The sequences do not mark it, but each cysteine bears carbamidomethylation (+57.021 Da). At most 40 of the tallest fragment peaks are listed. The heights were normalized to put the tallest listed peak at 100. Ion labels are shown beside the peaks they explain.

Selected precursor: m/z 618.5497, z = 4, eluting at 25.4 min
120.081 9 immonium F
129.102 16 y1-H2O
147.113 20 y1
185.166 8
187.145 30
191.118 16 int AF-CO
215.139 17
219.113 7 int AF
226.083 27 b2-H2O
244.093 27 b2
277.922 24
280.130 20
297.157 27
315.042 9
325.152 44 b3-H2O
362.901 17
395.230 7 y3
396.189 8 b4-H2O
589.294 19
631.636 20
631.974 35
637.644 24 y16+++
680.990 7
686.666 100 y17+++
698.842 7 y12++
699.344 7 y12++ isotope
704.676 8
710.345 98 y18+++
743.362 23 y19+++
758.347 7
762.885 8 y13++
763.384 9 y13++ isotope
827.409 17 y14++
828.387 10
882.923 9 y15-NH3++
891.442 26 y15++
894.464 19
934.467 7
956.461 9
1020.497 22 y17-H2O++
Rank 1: ENVAFEQEKEGKSNEKNDFTK (high)
PTMs: none | Formula: C105H163N29O40 | Mass error: +3.4 ppm | Matched intensity: 65% | Backbone bonds with an ion: 10 of 20 | Taxon: Homo sapiens

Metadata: The biological source of the sample is Homo sapiens. The proteins were cleaved with trypsin. Fragmentation mode: HCD.